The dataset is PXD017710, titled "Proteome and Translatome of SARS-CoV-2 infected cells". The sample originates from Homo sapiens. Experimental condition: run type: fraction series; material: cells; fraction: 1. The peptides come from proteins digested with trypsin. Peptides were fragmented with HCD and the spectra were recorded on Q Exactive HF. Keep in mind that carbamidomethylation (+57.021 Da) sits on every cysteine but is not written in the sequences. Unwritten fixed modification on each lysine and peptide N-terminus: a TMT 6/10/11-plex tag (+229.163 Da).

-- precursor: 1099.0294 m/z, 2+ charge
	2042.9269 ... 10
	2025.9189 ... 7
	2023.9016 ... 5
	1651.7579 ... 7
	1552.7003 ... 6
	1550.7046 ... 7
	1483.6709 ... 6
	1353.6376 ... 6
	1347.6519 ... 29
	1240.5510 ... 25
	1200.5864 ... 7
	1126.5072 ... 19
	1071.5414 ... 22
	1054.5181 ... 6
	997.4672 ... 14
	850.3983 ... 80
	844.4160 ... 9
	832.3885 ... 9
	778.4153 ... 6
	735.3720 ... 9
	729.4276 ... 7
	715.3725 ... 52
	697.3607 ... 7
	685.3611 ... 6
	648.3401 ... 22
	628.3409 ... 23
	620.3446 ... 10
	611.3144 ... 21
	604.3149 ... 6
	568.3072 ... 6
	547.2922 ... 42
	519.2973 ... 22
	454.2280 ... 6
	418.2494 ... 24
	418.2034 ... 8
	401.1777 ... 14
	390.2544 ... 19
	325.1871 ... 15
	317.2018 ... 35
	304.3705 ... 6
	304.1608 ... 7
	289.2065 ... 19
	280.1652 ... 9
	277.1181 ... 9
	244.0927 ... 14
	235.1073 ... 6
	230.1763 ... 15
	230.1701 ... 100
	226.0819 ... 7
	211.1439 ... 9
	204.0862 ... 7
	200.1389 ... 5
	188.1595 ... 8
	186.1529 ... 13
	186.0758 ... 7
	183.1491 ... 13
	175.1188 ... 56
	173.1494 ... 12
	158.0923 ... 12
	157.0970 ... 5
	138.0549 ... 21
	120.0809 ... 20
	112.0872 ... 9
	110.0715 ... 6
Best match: STETSDFENIESPLNER
ID confidence: 99%
Modified residues: only the fixed ones; Formula: C89[13C]4H146N23[15N]O37; Error: +2.6 ppm; Cleavages seen: 15 of 16; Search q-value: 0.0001; From protein: Ubiquitin carboxyl-terminal hydrolase 47 (USP47, Q96K76); Protein positions: 899-915; Precursor neutral mass: 2196.044 Da
Peak labels:
R-NH3 immonium 112.0872
F immonium 120.0809
y1-NH3 158.0923
y1 175.1188
internal PL-CO 183.1491
internal PL 211.1439
internal EN-H2O 226.0819
intact tag 230.1701
internal EN 244.0927
internal FE 277.1181
a1 289.2065
y2 304.1608
b1 317.2018
internal PLN 325.1871
a2 390.2544
y3-NH3 401.1777
y3 418.2034
b2 418.2494
internal PLNE 454.2280
a3 519.2973
b3 547.2922
y5-NH3 611.3144
a4 620.3446
y5 628.3409
b4 648.3401
y6-H2O 697.3607
y6 715.3725
b5 735.3720
b6-H2O 832.3885
y7 844.4160
b6 850.3983
b7 997.4672
y9-NH3 1054.5181
y9 1071.5414
b8 1126.5072
y10 1200.5864
b9 1240.5510
y11 1347.6519
b10 1353.6376